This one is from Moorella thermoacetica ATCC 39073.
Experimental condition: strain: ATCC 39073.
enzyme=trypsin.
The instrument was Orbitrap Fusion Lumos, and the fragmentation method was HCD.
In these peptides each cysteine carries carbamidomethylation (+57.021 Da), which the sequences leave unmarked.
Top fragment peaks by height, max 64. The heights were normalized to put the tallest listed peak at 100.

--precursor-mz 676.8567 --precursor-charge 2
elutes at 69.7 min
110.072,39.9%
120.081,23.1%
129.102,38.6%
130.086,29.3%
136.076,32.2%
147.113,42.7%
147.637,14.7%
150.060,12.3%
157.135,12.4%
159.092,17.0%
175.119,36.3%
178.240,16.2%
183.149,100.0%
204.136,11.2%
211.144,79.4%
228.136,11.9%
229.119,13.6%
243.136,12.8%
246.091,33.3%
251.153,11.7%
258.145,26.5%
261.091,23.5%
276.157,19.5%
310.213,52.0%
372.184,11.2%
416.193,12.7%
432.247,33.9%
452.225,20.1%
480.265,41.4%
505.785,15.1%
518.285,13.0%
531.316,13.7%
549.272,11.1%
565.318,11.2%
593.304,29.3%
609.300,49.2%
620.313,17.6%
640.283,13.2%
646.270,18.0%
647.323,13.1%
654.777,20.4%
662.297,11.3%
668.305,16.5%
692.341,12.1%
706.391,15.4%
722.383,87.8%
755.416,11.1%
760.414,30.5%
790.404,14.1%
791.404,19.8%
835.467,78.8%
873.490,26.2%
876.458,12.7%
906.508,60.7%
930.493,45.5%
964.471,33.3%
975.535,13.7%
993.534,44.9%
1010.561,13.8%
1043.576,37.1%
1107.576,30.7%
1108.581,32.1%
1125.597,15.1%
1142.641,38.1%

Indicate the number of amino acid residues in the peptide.
Residues: 11.

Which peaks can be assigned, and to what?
{"147.11": "y1 +K", "276.16": "y2 +E", "518.29": "y4 +EL", "647.32": "y5 +E", "760.41": "y6 +L", "873.49": "y7 +L", "1010.56": "y8 +H", "505.79": "y8 2+", "1125.60": "y9 +D", "620.31": "y10 2+ +N", "228.14": "b2 +LN", "593.30": "b5 +DHL", "706.39": "b6 +L", "964.47": "b8 +EE", "129.10": "y1-H2O", "130.09": "y1-NH3", "258.15": "y2-H2O", "993.53": "y8-NH3", "1107.58": "y9-H2O", "110.07": "immonium H", "1108.58": "y9-H2O M+1"}

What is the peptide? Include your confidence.
- LNDHLLEELEK (confidence 0.99)